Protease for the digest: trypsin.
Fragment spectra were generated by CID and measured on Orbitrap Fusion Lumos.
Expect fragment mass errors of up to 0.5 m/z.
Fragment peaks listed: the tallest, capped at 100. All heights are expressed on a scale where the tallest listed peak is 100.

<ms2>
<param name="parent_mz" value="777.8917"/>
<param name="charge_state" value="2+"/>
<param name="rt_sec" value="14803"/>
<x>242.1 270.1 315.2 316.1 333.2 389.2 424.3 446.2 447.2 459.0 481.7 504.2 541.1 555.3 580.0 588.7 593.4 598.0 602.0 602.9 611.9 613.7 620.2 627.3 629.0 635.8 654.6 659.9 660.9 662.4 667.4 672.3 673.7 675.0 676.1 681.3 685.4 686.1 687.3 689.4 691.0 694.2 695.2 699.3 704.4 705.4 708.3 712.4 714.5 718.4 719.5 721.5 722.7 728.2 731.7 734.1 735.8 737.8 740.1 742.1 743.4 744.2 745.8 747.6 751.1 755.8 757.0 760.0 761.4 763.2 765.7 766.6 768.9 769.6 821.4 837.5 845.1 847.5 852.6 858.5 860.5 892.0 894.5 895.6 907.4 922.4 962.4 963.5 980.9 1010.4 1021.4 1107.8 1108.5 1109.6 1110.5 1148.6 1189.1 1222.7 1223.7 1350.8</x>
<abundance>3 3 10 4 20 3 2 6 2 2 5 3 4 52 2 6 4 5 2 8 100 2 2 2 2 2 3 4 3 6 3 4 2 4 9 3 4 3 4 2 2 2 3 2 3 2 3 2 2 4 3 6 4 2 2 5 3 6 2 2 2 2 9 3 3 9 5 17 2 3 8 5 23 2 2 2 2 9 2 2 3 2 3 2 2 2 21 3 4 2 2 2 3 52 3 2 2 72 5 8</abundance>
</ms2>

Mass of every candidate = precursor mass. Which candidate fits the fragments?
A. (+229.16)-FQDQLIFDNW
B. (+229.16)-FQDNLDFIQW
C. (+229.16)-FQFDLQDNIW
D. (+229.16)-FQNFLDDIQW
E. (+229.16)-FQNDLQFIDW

B

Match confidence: 99%
Ions assigned: 333.2 -> y2, 446.2 -> y3, 593.4 -> y4, 708.3 -> y5, 821.4 -> y6, 847.5 -> b5, 962.4 -> b6, 1109.6 -> b7, 1222.7 -> b8, 1350.8 -> b9, 315.2 -> y2-H2O, 768.9 -> precursor-H2O^2, 447.2 -> y3 13C, 963.5 -> b6 13C, 1110.5 -> b7 13C, 1223.7 -> b8 13C